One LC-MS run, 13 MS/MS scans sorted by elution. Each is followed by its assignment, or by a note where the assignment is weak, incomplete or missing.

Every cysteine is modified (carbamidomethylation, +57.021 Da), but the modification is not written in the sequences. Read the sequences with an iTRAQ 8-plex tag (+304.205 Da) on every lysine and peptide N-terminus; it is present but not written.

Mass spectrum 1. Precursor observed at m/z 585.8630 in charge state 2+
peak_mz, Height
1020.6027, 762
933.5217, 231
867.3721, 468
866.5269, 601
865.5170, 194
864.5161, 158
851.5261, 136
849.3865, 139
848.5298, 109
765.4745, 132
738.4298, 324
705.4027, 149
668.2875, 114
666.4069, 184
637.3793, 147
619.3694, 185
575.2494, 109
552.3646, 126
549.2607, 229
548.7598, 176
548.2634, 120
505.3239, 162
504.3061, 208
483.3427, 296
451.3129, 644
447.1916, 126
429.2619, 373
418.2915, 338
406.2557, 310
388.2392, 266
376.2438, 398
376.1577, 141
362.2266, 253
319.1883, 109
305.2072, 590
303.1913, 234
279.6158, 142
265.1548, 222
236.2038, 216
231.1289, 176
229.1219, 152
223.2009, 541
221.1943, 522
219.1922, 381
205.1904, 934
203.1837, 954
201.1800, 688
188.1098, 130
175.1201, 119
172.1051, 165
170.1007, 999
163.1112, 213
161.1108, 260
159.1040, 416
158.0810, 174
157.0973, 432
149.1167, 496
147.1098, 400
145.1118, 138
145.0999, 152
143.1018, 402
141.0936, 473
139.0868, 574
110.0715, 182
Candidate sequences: none found

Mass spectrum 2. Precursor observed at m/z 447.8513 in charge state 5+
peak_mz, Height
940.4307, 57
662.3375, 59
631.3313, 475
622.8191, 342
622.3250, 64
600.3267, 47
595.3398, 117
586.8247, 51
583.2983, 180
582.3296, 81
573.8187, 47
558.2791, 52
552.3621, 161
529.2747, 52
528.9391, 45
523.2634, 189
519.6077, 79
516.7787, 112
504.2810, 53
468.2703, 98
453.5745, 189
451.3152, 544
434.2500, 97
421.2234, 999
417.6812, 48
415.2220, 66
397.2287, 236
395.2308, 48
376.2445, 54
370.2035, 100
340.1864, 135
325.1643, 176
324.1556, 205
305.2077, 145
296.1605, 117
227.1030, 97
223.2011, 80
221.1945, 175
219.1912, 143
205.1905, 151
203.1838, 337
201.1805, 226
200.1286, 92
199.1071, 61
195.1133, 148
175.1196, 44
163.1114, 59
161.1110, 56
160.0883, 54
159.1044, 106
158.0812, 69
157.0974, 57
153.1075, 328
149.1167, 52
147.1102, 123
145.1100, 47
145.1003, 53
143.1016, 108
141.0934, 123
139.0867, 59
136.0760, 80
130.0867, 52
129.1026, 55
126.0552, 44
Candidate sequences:
- YDRPGRPDPPEVTK 99%
Modifications: only the fixed ones | Formula: C85[13C]14H159N27[15N]2O29
Fragment matches: imm(Y) (136.0760); internal PPE (324.1556); b3++ (370.2035); b8+++ (421.2234); y1 (451.3152); b9+++ (453.5745); b1 (468.2703); b6-NH3++ (516.7787); internal PGRPD (523.2634); b11+++ (528.9391); b11+++ 13C (529.2747); y2 (552.3621); b7++ (573.8187); b2 (583.2983); b8-H2O++ (622.3250); b8-NH3++ (622.8191); b8++ (631.3313)

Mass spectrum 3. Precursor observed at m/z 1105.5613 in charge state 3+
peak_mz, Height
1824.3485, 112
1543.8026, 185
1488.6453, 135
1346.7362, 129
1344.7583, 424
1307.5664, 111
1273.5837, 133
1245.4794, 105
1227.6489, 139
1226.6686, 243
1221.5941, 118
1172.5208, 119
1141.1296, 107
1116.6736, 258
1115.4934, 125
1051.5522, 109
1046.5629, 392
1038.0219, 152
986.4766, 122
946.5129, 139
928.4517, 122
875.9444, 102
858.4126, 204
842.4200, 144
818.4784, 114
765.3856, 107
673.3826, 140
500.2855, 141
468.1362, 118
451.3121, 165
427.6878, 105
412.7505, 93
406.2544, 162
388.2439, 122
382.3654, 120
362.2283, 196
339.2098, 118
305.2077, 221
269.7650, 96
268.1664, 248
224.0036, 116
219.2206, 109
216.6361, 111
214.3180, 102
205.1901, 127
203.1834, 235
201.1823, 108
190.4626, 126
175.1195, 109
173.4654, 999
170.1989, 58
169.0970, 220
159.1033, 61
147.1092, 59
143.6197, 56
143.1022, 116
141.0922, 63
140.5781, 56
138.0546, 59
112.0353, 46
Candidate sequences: no peptide assigned

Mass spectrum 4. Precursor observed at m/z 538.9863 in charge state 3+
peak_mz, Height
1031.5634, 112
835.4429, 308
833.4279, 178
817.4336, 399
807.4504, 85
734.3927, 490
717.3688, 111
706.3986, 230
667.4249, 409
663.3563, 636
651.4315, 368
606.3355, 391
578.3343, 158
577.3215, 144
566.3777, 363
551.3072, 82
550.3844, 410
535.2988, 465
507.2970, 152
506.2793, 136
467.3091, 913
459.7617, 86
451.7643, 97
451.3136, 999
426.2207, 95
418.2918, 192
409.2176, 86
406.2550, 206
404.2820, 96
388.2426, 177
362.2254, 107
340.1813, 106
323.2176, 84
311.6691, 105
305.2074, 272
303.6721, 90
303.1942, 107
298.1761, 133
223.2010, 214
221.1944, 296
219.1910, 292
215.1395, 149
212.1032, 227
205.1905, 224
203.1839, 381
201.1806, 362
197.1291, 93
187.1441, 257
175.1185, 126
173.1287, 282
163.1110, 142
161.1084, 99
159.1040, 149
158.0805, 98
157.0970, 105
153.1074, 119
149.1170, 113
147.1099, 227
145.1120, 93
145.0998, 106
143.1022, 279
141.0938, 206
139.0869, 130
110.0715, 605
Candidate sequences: not identified

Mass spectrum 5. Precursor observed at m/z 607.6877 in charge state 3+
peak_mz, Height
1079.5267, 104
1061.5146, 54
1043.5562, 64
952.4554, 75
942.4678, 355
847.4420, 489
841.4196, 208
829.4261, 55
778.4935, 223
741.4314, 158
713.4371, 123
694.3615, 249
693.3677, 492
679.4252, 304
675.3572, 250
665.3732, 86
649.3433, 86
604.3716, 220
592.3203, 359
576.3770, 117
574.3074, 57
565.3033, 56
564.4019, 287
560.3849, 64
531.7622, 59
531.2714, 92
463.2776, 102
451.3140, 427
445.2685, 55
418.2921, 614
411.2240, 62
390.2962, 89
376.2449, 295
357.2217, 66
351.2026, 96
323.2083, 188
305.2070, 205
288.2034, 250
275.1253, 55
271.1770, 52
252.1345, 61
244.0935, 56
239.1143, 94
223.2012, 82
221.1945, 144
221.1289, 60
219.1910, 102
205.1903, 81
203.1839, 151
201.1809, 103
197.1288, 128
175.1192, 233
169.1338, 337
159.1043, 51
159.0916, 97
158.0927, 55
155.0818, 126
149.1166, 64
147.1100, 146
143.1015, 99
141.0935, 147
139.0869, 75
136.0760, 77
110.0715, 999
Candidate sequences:
- ASETPGPVVDLK 99%
Modifications: only the fixed ones | Formula: C67[13C]14H137N19[15N]2O25
Fragment matches: internal PGP (252.1345); internal PGPV (351.2026); b1 (376.2449); internal PVVD (411.2240); b2-H2O (445.2685); y1 (451.3140); b2 (463.2776); y2 (564.4019); b3-H2O (574.3074); b3 (592.3203); a4 (665.3732); b4-H2O (675.3572); y3 (679.4252); b4 (693.3677); y4 (778.4935); b6-H2O (829.4261); b6 (847.4420); b8 (1043.5562)

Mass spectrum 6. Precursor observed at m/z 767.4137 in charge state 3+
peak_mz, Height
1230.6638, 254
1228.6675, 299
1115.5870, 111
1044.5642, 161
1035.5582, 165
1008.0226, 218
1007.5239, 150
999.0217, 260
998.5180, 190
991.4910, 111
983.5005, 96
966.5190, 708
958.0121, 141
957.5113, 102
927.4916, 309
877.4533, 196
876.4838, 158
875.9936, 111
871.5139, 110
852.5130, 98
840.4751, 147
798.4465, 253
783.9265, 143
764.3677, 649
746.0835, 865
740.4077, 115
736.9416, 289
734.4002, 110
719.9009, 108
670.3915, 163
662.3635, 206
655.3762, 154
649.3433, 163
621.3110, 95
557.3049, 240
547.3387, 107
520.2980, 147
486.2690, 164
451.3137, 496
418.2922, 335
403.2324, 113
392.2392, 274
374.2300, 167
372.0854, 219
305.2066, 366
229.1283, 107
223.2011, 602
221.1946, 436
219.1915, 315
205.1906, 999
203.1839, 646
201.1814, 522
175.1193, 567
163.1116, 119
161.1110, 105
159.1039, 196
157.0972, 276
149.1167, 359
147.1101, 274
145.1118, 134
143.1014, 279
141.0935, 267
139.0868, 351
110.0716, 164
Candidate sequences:
- SQEDLKEQLAM[Oxidation]VER 99%
Modifications: oxidation on M11 | Formula: C83[13C]14H166N26[15N]2O33S
Fragment matches: y1 (175.1193); b1 (392.2392); y3 (403.2324); y4-CH4SO (486.2690); b2 (520.2980); y5-CH4SO (557.3049); y5 (621.3110); b3 (649.3433); b6++ (655.3762); b7++ (719.9009); y6 (734.4002); precursor-CH4SO+++ (746.0835); b4 (764.3677); b8++ (783.9265); y7-CH4SO (798.4465); b9++ (840.4751); b10++ (875.9936); b5 (877.4533); y8-CH4SO (927.4916); y8 (991.4910)
Likely interfering peptide: IEDSFSVK (2+, m/z 766.94): y1 (451.3137); b2 (547.3387); b3 (662.3635); y5 (871.5139); b6 (983.5005); y7 (1115.5870)

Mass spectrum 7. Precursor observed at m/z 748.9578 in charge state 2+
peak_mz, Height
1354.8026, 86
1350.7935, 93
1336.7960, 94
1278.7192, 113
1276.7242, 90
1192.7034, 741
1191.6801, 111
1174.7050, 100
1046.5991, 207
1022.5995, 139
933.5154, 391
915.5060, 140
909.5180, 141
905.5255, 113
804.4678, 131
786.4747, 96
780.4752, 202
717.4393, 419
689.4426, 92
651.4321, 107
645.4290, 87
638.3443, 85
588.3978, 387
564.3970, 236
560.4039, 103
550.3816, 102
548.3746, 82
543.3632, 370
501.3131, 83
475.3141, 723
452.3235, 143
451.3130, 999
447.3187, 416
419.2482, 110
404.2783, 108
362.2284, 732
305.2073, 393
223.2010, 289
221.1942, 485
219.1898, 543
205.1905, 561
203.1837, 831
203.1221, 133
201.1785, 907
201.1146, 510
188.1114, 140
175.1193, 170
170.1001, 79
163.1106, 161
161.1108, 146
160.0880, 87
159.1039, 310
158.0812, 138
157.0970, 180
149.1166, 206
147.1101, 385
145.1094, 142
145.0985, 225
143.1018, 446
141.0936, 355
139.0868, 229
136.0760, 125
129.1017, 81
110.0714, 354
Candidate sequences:
- GLLESELK 90%
Modifications: only the fixed ones | Formula: C53[13C]14H117N15[15N]2O20
Fragment matches: b1 (362.2284); a2 (447.3187); y1 (451.3130); b2 (475.3141); a3 (560.4039); y2 (564.3970); b3 (588.3978); a4 (689.4426); b4 (717.4393); y4 (780.4752); b5-H2O (786.4747); b5 (804.4678); y5 (909.5180); b6-H2O (915.5060); b6 (933.5154); y6 (1022.5995); b7 (1046.5991)

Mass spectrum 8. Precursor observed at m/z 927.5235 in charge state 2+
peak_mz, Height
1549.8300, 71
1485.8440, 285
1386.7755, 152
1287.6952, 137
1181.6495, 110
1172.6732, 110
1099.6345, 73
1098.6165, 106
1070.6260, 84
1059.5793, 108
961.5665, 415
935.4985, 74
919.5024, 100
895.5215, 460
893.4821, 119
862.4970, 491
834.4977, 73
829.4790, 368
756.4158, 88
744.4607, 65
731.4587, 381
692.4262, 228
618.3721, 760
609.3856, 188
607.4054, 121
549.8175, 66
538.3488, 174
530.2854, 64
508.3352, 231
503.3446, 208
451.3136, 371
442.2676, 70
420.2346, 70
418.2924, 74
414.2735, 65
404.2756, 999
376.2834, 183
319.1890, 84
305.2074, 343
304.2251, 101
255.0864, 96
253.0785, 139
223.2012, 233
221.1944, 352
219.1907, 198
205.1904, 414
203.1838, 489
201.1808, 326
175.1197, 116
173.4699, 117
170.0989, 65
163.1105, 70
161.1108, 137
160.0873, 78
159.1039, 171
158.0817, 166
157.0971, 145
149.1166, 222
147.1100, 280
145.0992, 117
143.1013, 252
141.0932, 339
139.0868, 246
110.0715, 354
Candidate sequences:
- VVDLMVHM[Oxidation]ASK 99%
Modifications: oxidation on M8 | Formula: C67[13C]14H140N20[15N]2O22S2
Fragment matches: imm(H) (110.0715); a1 (376.2834); b1 (404.2756); y1 (451.3136); b2 (503.3446); y2 (538.3488); b7++ (549.8175); y3 (609.3856); b3 (618.3721); y4-CH4SO (692.4262); b4 (731.4587); y4 (756.4158); y5-CH4SO (829.4790); a5 (834.4977); b5 (862.4970); y5 (893.4821); precursor-CH4SO++ (895.5215); b6 (961.5665); a7 (1070.6260); b7 (1098.6165); y8-CH4SO (1172.6732); y9-CH4SO (1287.6952)

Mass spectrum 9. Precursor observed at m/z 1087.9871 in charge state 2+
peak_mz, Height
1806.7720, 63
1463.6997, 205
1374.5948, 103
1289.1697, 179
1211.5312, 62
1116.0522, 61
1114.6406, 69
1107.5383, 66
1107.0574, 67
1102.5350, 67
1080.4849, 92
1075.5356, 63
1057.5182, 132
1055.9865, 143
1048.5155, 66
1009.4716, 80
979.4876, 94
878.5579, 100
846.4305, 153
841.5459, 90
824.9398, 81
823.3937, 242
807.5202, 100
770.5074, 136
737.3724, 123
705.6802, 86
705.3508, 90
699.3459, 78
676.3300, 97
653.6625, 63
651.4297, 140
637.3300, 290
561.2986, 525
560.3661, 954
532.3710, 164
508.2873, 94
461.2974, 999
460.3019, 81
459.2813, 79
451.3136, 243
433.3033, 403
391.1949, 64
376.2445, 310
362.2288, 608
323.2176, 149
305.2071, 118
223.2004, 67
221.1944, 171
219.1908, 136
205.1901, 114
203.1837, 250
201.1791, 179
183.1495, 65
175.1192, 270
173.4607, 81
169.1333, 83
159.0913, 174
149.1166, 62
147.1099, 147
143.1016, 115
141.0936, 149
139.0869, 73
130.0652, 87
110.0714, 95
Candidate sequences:
- AM[Oxidation]YDYMAADADEVSFR 90%
Modifications: oxidation on M2 | Formula: C87[13C]7H139N22[15N]O32S2
Fragment matches: y1 (175.1192); b1 (376.2445); y4 (508.2873); y5 (637.3300); b4-CH4SO (737.3724); y7 (823.3937); y9 (1009.4716); precursor-CH4SO++ (1055.9865); y10 (1080.4849); y11 (1211.5312); y12 (1374.5948)

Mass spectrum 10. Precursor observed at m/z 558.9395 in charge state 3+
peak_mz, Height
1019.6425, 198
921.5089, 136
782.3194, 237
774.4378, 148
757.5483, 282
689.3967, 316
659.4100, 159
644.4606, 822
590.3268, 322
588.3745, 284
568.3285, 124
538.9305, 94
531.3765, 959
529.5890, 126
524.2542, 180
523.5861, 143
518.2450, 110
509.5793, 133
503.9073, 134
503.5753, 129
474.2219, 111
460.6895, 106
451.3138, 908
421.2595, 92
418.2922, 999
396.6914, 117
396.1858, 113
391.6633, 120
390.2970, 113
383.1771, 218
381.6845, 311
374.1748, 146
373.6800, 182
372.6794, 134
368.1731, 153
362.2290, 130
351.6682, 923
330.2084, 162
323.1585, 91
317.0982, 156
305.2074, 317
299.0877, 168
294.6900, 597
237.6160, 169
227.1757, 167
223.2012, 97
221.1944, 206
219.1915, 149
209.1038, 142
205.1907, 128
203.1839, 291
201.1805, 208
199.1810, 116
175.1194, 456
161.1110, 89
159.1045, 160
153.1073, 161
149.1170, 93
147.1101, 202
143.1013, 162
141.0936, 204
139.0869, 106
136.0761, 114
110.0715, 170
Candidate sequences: no peptide assigned

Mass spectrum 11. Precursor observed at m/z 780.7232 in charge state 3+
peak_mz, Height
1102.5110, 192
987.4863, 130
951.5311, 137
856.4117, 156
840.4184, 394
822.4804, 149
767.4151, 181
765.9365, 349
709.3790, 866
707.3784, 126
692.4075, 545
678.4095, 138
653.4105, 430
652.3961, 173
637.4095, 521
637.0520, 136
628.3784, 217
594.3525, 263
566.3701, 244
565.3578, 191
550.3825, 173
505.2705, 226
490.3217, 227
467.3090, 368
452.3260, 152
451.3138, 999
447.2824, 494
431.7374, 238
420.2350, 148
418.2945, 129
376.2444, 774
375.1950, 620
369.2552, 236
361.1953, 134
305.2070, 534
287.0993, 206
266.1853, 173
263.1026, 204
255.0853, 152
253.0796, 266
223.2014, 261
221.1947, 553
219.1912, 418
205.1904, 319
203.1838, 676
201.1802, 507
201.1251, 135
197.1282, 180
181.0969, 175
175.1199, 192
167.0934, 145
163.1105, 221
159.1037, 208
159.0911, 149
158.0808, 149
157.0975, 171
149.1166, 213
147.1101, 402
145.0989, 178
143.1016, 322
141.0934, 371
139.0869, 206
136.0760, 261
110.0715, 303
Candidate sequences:
- AAFDM[Oxidation]FDADGGGDISVK 99%
Modifications: oxidation on M5 | Formula: C88[13C]14H158N24[15N]2O34S
Fragment matches: b1 (376.2444); b2 (447.2824); y1 (451.3138); y2 (550.3825); b3 (594.3525); y3 (637.4095); b4 (709.3790); b5 (856.4117)

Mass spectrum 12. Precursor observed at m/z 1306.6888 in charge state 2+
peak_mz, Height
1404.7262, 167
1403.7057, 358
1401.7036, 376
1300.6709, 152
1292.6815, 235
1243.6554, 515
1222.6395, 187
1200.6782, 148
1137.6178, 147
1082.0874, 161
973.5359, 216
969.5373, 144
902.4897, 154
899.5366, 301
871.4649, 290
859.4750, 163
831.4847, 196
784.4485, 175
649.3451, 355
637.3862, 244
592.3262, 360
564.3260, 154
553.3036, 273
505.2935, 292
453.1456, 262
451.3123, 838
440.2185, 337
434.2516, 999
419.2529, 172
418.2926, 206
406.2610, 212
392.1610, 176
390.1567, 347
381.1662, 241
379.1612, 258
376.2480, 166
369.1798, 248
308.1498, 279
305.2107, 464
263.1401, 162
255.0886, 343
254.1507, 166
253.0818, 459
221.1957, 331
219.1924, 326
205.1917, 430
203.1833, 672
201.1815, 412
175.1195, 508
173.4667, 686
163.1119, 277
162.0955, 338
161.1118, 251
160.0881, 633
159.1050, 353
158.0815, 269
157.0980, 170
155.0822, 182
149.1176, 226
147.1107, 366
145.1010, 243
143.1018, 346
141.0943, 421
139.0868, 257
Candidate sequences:
- EASGPINFTVFLTM[Oxidation]FGEK 99%
Modifications: oxidation on M14 | Formula: C106[13C]14H186N26[15N]2O34S
Fragment matches: cleaved tag (305.2107); a1 (406.2610); b1 (434.2516); y1 (451.3123); b2 (505.2935); a3 (564.3260); b3 (592.3262); y3 (637.3862); b4 (649.3451); y4 (784.4485); a6 (831.4847); b6 (859.4750); b7 (973.5359); y8 (1292.6815)

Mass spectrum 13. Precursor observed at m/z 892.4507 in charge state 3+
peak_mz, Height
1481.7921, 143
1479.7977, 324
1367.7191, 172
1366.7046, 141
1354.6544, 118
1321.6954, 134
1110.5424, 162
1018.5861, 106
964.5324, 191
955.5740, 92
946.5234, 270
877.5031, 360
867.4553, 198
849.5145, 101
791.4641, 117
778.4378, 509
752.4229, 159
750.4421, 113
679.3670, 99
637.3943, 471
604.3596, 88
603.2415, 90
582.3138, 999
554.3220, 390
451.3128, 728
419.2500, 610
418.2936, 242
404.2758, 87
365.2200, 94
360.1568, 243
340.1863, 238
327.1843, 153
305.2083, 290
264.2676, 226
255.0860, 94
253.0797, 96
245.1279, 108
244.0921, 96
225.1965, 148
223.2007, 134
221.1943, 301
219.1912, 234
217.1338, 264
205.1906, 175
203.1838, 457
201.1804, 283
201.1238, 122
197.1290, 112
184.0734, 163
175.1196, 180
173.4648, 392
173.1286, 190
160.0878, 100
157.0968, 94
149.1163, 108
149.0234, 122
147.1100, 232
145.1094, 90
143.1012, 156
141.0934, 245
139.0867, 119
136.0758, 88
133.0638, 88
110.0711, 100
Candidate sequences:
- NYPVVSIEDPFDQDDWK 99%
Modifications: only the fixed ones | Formula: C108[13C]14H179N27[15N]2O38
Fragment matches: imm(Y) (136.0758); internal SI-CO (173.1286); internal PV (197.1290); internal SI (201.1238); internal PF-CO (217.1338); internal DQ (244.0921); internal PF (245.1279); cleaved tag (305.2083); internal DPF (360.1568); b1 (419.2500); y1 (451.3128); a2 (554.3220); b2 (582.3138); internal PFDQD (603.2415); y2 (637.3943); b3 (679.3670); a4 (750.4421); y3 (752.4229); b4 (778.4378); a5 (849.5145); y4 (867.4553); b5 (877.5031); b6-H2O (946.5234); b6 (964.5324); y6 (1110.5424); b9 (1321.6954); y8 (1354.6544)

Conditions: The sample analysed here came from Sus scrofa domesticus. Conditions of this sample: run type: fraction series; strain: Duroc x Landrace x Large White crossbred; material: longissimus dorsi skeletal muscle; multiplexed diets: control (1.31% lysine), lysine deficiency (0.83% lysine), lysine rescue, pooled reference; fraction: 10. Enzymatic digestion was performed using trypsin. Instrument used: Orbitrap Fusion. Fragmentation used: HCD.